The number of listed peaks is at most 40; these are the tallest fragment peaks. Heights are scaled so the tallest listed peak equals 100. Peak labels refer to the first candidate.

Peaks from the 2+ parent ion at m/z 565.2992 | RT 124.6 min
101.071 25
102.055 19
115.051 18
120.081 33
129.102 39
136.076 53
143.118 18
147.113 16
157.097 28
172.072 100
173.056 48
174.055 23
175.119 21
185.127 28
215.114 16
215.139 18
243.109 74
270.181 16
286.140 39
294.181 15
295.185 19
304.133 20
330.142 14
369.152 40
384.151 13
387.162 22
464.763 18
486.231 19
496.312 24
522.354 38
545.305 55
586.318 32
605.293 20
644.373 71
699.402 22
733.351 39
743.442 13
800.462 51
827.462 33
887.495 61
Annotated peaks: y1 +R at 175.119, y5 at 545.305, y6 +V at 644.373, y7 +V at 743.442, y8 +G at 800.462, y9 +S at 887.495, b2 +(carb)-GA at 172.072, b3 +A at 243.109, b4 +S at 330.142, b5 +G at 387.162, b6 +V at 486.231, b5-H2O at 369.152, a3 at 215.114, internal GV-CO at 129.102, internal GV at 157.097, internal LA at 185.127, internal VGE at 286.140, imm. E at 102.055
Candidate peptides:
- (carb)-GAASGVVGELAR (90%)
PTMs: carbamylation on the N-terminus; Precursor mass error: -4.3 ppm; Explained intensity: 56%; Cleavages seen: 7 of 11; Protein: Syntaxin-binding protein 5 (STXBP5, Q5T5C0); Protein's organism: Homo sapiens; Neutral mass: 1128.584 Da; Residues whose order the peaks leave open: G1-A2, G8-A11

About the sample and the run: The biological source of the sample is Homo sapiens. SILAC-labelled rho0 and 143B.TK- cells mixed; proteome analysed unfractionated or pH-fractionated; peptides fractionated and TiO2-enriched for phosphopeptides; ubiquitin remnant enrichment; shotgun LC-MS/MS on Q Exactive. Sample details: material: cells; strain: 143B.TK- and its rho0 derivative (mixed); method: SILAC labelling, Q Exactive; silac mix: rho0 cells versus parental 143B.TK- cells. Digest: trypsin. Frag. method: HCD.